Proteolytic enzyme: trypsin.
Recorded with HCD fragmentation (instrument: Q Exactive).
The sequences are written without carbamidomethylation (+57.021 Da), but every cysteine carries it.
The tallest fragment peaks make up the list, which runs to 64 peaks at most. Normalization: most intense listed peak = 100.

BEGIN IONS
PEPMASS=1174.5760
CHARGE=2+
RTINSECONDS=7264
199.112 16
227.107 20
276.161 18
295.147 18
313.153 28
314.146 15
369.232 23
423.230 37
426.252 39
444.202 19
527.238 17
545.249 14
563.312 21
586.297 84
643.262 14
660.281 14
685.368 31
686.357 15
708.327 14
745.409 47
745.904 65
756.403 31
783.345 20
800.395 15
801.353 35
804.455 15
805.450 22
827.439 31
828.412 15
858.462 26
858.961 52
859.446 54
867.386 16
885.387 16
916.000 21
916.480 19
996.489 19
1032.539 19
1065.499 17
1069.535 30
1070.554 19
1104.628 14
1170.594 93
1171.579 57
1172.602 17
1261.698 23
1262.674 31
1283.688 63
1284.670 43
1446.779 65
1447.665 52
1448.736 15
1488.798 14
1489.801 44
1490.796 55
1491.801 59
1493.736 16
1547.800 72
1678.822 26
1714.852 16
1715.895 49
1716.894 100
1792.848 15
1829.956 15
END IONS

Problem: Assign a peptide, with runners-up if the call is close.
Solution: ELDPTNMTYITNQAAVYFEK
Assignment confidence: firm

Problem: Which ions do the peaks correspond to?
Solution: {"y2": 276.16, "int(PTN)": 313.15, "y3": 423.23, "int(PTNMT)": 545.25, "y4": 586.30, "y5": 685.37, "y6": 756.40, "b7-H2O": 783.35, "b7": 801.35, "y7": 827.44, "b8-NH3": 885.39, "y9": 1069.54, "y10": 1170.59, "y11": 1283.69, "y13": 1547.80, "y14": 1678.82, "y15": 1792.85}

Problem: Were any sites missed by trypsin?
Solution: Zero missed sites.

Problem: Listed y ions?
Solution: y2, y3, y4, y5, y6, y7, y9, y10, y11, y13, y14 and y15.

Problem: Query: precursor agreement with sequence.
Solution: Calculated m/z 1174.5594 implies an error of +14.1 ppm.

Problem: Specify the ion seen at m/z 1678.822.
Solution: The annotation at m/z 1678.822 is y14, which stands for the last 14 residues (MTYITNQAAVYFEK), charge 1+.